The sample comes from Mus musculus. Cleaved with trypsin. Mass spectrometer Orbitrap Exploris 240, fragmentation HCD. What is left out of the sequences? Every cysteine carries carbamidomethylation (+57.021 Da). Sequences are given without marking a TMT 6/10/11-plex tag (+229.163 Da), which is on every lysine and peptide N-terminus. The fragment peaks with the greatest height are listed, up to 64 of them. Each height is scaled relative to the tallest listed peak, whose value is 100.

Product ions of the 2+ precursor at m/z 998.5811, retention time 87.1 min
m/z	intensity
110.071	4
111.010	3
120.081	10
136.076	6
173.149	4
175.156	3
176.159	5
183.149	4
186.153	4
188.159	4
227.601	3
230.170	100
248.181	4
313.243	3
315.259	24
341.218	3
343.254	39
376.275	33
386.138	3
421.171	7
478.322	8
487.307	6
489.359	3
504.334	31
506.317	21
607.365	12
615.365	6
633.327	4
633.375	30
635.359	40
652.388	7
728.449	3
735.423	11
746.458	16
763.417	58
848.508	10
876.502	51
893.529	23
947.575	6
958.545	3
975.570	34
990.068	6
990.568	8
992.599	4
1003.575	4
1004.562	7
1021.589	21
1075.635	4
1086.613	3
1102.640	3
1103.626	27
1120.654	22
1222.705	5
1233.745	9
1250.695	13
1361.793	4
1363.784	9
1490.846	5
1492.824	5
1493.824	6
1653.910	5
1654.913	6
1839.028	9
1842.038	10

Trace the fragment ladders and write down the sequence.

The precursor ion (m/z 998.5811, charge 2+) has a neutral mass of 1995.148 Da.

Take water plus a proton (19.018) as the start and read the y series from the C-terminus:
y1 376.275: +357.257 = K(+229.16)
y2 504.334: +128.059 = Q
y3 633.375: +129.041 = E
y4 746.458: +113.083 = L/I
y5 893.529: +147.071 = F
y6 1021.589: +128.060 = Q
y7 1120.654: +99.065 = V
y8 1233.745: +113.091 = L/I
y9 1361.793: +128.048 = Q
y10 1490.846: +129.053 = E
y11 1653.910: +163.064 = Y
Final y -> MH+: 342.24 = L/I with the terminal +229.16

Take a proton (1.007) as the start and read the b series from the N-terminus:
b1 343.254: +342.247 = L/I with the terminal +229.16
b2 506.317: +163.063 = Y
b3 635.359: +129.042 = E
b4 763.417: +128.058 = Q
b5 876.502: +113.085 = L/I
b6 975.570: +99.068 = V
b7 1103.626: +128.056 = Q
b8 1250.695: +147.069 = F
b9 1363.784: +113.089 = L/I
b10 1492.824: +129.040 = E
Step from the last b ion to MH+ less water: 485.32 = maybe K(+229.16) + Q; order not shown

The peptide assignment is LYEQLVQFIEQK, for which the calculated mass is 1995.145 Da. Note that the steps do not separate L from I.

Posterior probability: 99%
What each peak is:
immonium F	120.081
immonium Y	136.076
whole tag	230.170
a(1)	315.259
QLV internal	341.218
b(1)	343.254
y(1)	376.275
YEQ internal	421.171
a(2)	478.322
y(2)-17	487.307
y(2)	504.334
b(2)	506.317
a(3)	607.365
y(3)-18	615.365
y(3)	633.375
b(3)	635.359
y(4)-18	728.449
a(4)	735.423
y(4)	746.458
b(4)	763.417
a(5)	848.508
b(5)	876.502
y(5)	893.529
a(6)	947.575
b(6)-17	958.545
b(6)	975.570
precursor-17^2+	990.068
precursor-17^2+ isotope	990.568
y(6)-18	1003.575
y(6)-17	1004.562
y(6)	1021.589
a(7)	1075.635
y(7)-18	1102.640
b(7)	1103.626
y(7)	1120.654
a(8)	1222.705
y(8)	1233.745
b(8)	1250.695
y(9)	1361.793
b(9)	1363.784
y(10)	1490.846
b(10)	1492.824
b(10) isotope	1493.824
y(11)	1653.910
y(11) isotope	1654.913